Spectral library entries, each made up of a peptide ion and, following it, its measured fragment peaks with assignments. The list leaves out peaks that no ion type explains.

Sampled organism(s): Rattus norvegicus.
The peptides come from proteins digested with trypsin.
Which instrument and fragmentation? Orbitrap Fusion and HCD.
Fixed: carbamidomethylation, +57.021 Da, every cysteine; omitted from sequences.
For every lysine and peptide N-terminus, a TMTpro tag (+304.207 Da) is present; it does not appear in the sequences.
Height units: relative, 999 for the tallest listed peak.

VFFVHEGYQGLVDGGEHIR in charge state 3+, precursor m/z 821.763
120.081 149 imm. F
136.076 115 imm. Y
175.119 259 y1
237.135 59 internal VH
239.114 70 internal HE-CO
249.098 71 internal HE-H2O
267.109 219 internal HE
288.203 64 y2
305.214 152 intact tag
306.120 73 internal HEG-H2O
324.130 109 internal HEG
376.288 119 a1
381.152 86 internal GGEH
404.283 352 b1
408.235 81 y3-NH3
425.262 204 y3
467.777 370 b5++
532.298 301 b6++
551.351 387 b2
560.809 451 b7++
642.340 77 b8++
651.321 77 y6-NH3
668.347 894 y6
670.424 147 a3
698.419 907 b3
706.370 87 b9++
734.880 82 b10++
735.382 144 b10++ isotope
766.349 48 y7-NH3
769.492 124 a4
783.374 221 y7
791.426 49 b11++
797.487 999 b4
882.442 215 y8
934.545 51 b5
995.524 94 y9
1052.547 327 y10
1163.579 95 y11-NH3
1180.604 123 y11
1343.668 62 y12
1400.689 234 y13
1529.729 90 y14
Certainty: 0.99

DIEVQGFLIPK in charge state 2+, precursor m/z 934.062
120.081 58 imm. F
186.087 15 internal QG
205.097 10 internal GF
243.134 14 internal IE
305.214 97 intact tag
318.181 28 internal GFL
333.156 34 internal QGF
420.241 308 b1
446.239 20 internal QGFL
451.320 128 y1
461.304 12 y5++
505.330 30 a2
533.325 118 b2
548.372 999 y2
634.373 39 a3
643.445 12 y3-H2O
661.456 83 y3
662.367 362 b3
733.441 41 a4
761.436 212 b4
774.540 16 y4
861.499 23 a5
889.494 127 b5
946.515 181 b6
978.630 17 y6
1065.588 90 a7
1093.583 213 b7
1178.672 31 a8
1188.658 13 b8-H2O
1206.667 190 b8
1319.751 74 b9
Certainty: 0.99

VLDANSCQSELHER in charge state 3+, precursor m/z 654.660
159.076 37 internal DA-CO
175.119 339 y1
186.087 56 internal AN
187.071 36 internal DA
198.087 28 internal QS-H2O
202.082 79 internal NS
216.098 27 internal QS
221.114 84 y3++
229.118 56 internal LD
248.070 70 internal SC
251.150 52 internal LH
267.109 82 internal HE
273.119 49 internal ANS
277.656 29 y4++
287.135 29 y2-NH3
289.096 54 internal CQ
304.161 228 y2
305.214 126 intact tag
376.288 165 a1
380.193 40 internal ELH
404.283 694 b1
424.194 113 y3-NH3
440.717 36 y7-H2O++
441.220 266 y3
467.224 32 internal SELH
517.366 312 b2
537.278 43 y4-NH3
554.304 307 y4
632.393 999 b3
665.336 37 y5-H2O
675.435 43 a4
683.346 134 y5
703.430 432 b4
753.352 27 y6-NH3
770.378 466 y6
789.478 49 a5
817.473 173 b5
876.512 32 a6
880.426 57 y7-H2O
881.413 144 y7-NH3
886.494 64 b6-H2O
898.437 230 y7
904.505 74 b6
1041.441 31 y8-NH3
1058.467 118 y8
1145.499 81 y9
1146.501 84 y9 isotope
Certainty: 0.99